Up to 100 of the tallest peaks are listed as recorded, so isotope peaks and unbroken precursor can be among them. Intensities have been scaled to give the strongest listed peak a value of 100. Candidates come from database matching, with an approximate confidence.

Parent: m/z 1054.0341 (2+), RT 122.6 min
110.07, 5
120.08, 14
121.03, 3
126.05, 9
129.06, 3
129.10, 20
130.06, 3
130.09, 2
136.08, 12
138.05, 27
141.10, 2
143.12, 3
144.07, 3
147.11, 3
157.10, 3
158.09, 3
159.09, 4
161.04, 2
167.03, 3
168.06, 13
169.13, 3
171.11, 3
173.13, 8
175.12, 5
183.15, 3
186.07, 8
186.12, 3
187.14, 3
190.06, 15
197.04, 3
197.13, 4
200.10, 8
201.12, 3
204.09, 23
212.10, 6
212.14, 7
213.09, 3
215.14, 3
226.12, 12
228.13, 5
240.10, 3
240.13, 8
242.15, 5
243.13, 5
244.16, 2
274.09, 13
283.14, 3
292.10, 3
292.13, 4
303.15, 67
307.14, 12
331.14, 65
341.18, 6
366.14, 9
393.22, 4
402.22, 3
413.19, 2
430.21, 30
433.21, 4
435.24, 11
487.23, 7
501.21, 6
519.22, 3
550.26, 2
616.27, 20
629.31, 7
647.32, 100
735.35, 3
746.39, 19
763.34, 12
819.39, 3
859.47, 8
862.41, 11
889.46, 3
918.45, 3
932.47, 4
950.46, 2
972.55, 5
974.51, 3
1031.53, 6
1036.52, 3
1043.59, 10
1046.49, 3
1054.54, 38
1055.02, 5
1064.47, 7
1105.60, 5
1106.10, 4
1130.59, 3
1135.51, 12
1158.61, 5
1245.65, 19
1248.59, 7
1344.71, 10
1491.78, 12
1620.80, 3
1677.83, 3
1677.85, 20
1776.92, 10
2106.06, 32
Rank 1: [Carbamidomethyl]-C[Carbamidomethyl]LVGEFVSDALLVPDKC[Carbamidomethyl]K
Match confidence: moderate, 70%
Could also be: something unlisted - very low, 30%
Measured neutral mass: 2106.054 Da
Fragment annotation: y1 at 147.11 | y2 at 307.14 | y3 at 435.24 | y4 at 550.26 | y5 at 647.32 | y7 at 859.47 | y8 at 972.55 | y9 at 1043.59 | y10 at 1158.61 | y11 at 1245.65 | y12 at 1344.71 | y13 at 1491.78 | y15 at 1677.85 | y16 at 1776.92 | b2 at 331.14 | b3 at 430.21 | b4 at 487.23 | b5 at 616.27 | b6 at 763.34 | b7 at 862.41 | b9 at 1064.47 | b10 at 1135.51 | b11 at 1248.59 | y1-H2O at 129.10 | y1-NH3 at 130.09 | y5-H2O at 629.31 | a1 at 190.06 | a2 at 303.15 | a3 at 402.22 | a6 at 735.35 | internal-VG at 157.10 | internal-VP-CO at 169.13 | internal-VP at 197.13 | internal-PD at 213.09 | internal-PDK at 341.18 | internal-VGEF at 433.21 | internal-PDKC[Carbamidomethyl] at 501.21 | Imm-F at 120.08

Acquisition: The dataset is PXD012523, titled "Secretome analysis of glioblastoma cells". Biological source: Homo sapiens. Recorded for this sample: strain: LN308 glioblastoma cell line; material: conditioned medium (secretome); medium: serum-free DMEM; extract: ethanol-precipitated proteins, tryptic digest. Proteins were subjected to digestion with trypsin. The spectra were recorded on Q Exactive.